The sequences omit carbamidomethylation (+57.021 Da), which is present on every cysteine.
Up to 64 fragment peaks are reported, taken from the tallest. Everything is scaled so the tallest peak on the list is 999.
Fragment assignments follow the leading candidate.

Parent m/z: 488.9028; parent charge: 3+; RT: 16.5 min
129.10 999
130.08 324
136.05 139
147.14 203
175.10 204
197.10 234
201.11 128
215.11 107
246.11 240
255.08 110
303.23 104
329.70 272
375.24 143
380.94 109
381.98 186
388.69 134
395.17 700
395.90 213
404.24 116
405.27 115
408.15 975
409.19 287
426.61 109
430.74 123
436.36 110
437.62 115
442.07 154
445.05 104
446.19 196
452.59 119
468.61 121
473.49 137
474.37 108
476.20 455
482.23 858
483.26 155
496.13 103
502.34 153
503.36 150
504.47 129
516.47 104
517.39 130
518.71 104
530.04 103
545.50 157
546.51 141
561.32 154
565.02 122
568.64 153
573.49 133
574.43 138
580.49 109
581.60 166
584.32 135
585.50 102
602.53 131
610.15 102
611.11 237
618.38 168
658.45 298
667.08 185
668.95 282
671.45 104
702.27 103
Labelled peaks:
ion	m/z
y1-H2O	129.10
b8^2	482.23
y8^2	395.17
y7	658.45
y13^2	668.95
y1	147.14
b5	561.32
y6	502.34
b10^2	574.43
b7^2	404.24
Peptide call: KAEMTDMRPSGGGK (confidence 0.99)
Error: +0.3 ppm
Matched intensity: 30%
Backbone bonds with an ion: 7 of 13
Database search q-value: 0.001
Observed mass: 1463.687 Da
Residues the ladder does not order: A2-T5, P9-S10

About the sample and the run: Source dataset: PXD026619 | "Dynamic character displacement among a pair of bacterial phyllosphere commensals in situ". The study's record names Rhizobium sp. Leaf68 and Sphingomonas sp. Leaf257. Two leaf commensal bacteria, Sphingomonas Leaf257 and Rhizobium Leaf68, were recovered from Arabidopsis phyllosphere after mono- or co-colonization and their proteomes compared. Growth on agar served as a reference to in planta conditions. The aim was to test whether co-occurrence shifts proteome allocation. Proteolysis: trypsin. Fragmentation: HCD; instrument: Orbitrap Fusion. Fragments were measured at unit resolution, so match them within 0.5 m/z.